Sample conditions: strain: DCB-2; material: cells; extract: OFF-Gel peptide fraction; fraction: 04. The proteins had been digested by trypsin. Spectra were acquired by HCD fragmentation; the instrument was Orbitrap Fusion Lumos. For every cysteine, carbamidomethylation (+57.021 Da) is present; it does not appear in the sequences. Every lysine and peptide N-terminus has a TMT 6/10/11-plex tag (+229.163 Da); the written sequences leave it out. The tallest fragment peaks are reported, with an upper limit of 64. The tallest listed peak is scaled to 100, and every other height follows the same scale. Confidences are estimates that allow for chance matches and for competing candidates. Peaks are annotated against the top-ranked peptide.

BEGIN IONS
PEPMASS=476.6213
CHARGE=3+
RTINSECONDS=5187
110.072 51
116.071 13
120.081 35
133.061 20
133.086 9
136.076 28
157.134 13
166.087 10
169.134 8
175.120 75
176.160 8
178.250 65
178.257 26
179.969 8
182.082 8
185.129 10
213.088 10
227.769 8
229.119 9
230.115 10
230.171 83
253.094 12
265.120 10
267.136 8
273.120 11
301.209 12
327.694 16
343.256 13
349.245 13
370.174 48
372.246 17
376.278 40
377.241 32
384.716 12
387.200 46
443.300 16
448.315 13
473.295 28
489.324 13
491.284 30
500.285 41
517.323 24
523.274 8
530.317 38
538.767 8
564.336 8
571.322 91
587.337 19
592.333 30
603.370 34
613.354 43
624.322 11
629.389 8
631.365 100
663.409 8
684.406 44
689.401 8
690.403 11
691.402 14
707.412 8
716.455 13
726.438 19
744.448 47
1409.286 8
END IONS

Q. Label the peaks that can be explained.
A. 175.120 y1 +R; 387.200 y3 +PD; 500.285 y4 +L; 571.322 y5 +A; 684.406 y6 +I; 301.209 b1 +A; 372.246 b2 +A; 473.295 b3 +T; 530.317 b4 +G; 631.365 b5 +T; 744.448 b6 +I; 273.120 y2-NH3; 370.174 y3-NH3; 613.354 b5-H2O; 726.438 b6-H2O; 603.370 a5; 716.455 a6; 157.134 int IA-CO; 185.129 int IA; 213.088 int PD; 230.115 int ATG; 230.171 cleaved tag

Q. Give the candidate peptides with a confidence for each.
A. AATGTIIALPDR (confidence 99%)

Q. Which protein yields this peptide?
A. Small ribosomal subunit protein uS4 (rpsD, B8G1Z3), residues 179 to 190.